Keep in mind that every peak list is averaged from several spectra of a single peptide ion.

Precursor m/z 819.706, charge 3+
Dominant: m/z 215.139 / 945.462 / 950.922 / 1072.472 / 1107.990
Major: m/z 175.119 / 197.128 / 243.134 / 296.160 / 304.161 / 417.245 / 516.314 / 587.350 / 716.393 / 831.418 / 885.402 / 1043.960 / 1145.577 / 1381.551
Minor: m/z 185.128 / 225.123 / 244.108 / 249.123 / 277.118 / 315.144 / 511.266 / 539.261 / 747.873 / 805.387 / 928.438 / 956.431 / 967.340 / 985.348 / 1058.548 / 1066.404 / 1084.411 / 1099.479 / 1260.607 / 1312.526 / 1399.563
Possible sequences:
- ELAGWMC[Carbamidomethyl]DVLDSINDEAVIER + a sodium ion in place of a proton (+21.982 Da) (site open) (very high)
Protein: Serine hydroxymethyltransferase (glyA, P0A825)
Residues: 381-401
Peak assignments: y1 = 175.119; int LA = 185.128; a2 = 215.139; b2-H2O = 225.123; b2 = 243.134; int GW = 244.108; b3-H2O = 296.160; y2 = 304.161; int AGW = 315.144; y3 = 417.245; y4 = 516.314; b5-H2O = 539.261; y5 = 587.350; y6 = 716.393; y13²⁺ = 747.873; y14²⁺ = 805.387; y7 = 831.418; y15²⁺ = 885.402; y8-NH3 = 928.438; y8 = 945.462; y16²⁺ = 950.922; y17²⁺ = 1043.960; y9 = 1058.548; y18²⁺ = 1072.472; y19-NH3²⁺ = 1099.479; y19²⁺ = 1107.990; y10 = 1145.577; b11 = 1312.526; b12-H2O = 1381.551; b12 = 1399.563

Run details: The biological source of the sample is Escherichia coli. Fragmentation used: HCD.